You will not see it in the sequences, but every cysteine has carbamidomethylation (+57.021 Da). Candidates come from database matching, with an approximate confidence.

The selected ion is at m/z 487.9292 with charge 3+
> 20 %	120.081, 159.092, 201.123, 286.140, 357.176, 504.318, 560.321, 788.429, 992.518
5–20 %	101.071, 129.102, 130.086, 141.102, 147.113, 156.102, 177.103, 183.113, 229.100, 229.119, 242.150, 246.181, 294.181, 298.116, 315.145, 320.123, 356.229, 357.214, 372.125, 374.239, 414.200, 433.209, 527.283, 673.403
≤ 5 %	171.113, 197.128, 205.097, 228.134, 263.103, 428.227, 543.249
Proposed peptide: DIGAIGFDLWQVK
Assignment confidence: almost certain, 99%
Other candidates: none found
Modified residues: none
Molecular formula: C69H104N16O19
Calculated mass: 1460.7664 Da
Precursor mass error: -0.4 ppm
Explained intensity: 84%
Protein match: Calreticulin (NEMVEDRAFT_v1g61368, A7RK57)
Location: 281-293
Taxon: Nematostella vectensis
Order not shown by the fragments: D1-I2
Peak identities: 147.113 -> y1, 246.181 -> y2, 374.239 -> y3, 560.321 -> y4, 673.403 -> y5, 788.429 -> y6, 992.518 -> y8, 229.119 -> b2, 286.140 -> b3, 357.176 -> b4, 527.283 -> b6, 129.102 -> y1-H2O, 130.086 -> y1-NH3, 356.229 -> y3-H2O, 357.214 -> y3-NH3, 201.123 -> a2, 171.113 -> int IG, 177.103 -> int GF-CO, 205.097 -> int GF, 228.134 -> int QV, 242.150 -> int IGA, 263.103 -> int FD, 315.145 -> int WQ, 320.123 -> int GFD, 428.227 -> int LWQ, 433.209 -> int IGFD, 101.071 -> Imm-Q, 120.081 -> Imm-F, 159.092 -> Imm-W

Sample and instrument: Taxon: Nematostella vectensis. The enzyme used for digestion was trypsin. MS/MS acquired on Q Exactive. Peaks come from MaxQuant's processed lists, in which most multiply charged fragments are given as 1+.